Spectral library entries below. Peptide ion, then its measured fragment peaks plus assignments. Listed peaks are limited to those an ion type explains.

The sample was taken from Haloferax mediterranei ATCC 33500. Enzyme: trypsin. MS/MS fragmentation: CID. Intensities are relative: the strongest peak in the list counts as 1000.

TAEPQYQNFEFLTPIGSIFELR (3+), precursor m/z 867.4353
mz:70.064 ab:498 = P immonium
mz:74.059 ab:213 = a1
mz:86.096 ab:590 = L/I immonium
mz:120.081 ab:832 = F immonium
mz:173.092 ab:469 = b2
mz:175.118 ab:91 = y1
mz:187.144 ab:128 = int LT-CO
mz:215.136 ab:96 = int LT
mz:261.161 ab:119 = int FL
mz:302.134 ab:383 = b3
mz:516.293 ab:1000 = y9 2+
mz:527.244 ab:172 = b5
mz:564.308 ab:202 = y4
mz:566.821 ab:280 = y10 2+
mz:690.311 ab:112 = b6
mz:764.428 ab:146 = y6
mz:934.533 ab:96 = y8
mz:1031.585 ab:754 = y9
mz:1132.635 ab:221 = y10
mz:1208.519 ab:123 = b10
mz:1355.589 ab:104 = b11
Certainty: 0.99

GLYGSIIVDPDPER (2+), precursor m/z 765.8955
mz:84.043 ab:184 = E-H2O immonium
mz:86.095 ab:635 = L/I immonium
mz:136.074 ab:1000 = Y immonium
mz:143.117 ab:172 = a2
mz:171.114 ab:268 = b2
mz:308.124 ab:232 = int YGS
mz:401.211 ab:571 = y3
mz:460.213 ab:179 = b5-H2O
mz:478.230 ab:197 = b5
mz:573.301 ab:354 = b6-H2O
mz:591.310 ab:187 = b6
mz:613.294 ab:823 = y5
mz:680.840 ab:194 = y12 2+
mz:728.319 ab:772 = y6
mz:757.382 ab:189 = parent-NH3 2+
mz:827.388 ab:874 = y7
mz:940.469 ab:715 = y8
mz:1053.553 ab:227 = y9
mz:1197.619 ab:171 = y11
Certainty: 0.99

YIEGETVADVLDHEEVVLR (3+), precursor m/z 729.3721
mz:72.080 ab:32 = V immonium
mz:86.097 ab:363 = L/I immonium
mz:102.054 ab:47 = E immonium
mz:136.075 ab:545 = Y immonium
mz:175.117 ab:52 = y1
mz:187.072 ab:35 = int EG
mz:201.122 ab:65 = int TV
mz:249.159 ab:1000 = a2
mz:277.155 ab:491 = b2
mz:288.120 ab:33 = int GET
mz:406.199 ab:114 = b3
mz:604.833 ab:52 = y10 2+
mz:697.864 ab:112 = y12 2+
mz:723.364 ab:71 = parent-H2O 3+
mz:747.407 ab:74 = y13 2+
mz:747.906 ab:101 = y13 2+ M+1
mz:797.922 ab:150 = y14 2+
mz:862.442 ab:48 = y15 2+
mz:890.956 ab:237 = y16 2+
mz:946.462 ab:175 = y17-H2O 2+
mz:955.476 ab:643 = y17 2+
mz:1394.724 ab:31 = y12
Certainty: 0.99

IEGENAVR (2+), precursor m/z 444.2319
mz:274.189 ab:60 = y2
mz:435.715 ab:88 = parent-NH3 2+
mz:459.264 ab:110 = y4
mz:645.330 ab:1000 = y6
mz:756.364 ab:48 = y7-H2O
mz:757.362 ab:52 = y7-NH3
mz:774.376 ab:516 = y7
Certainty: 0.95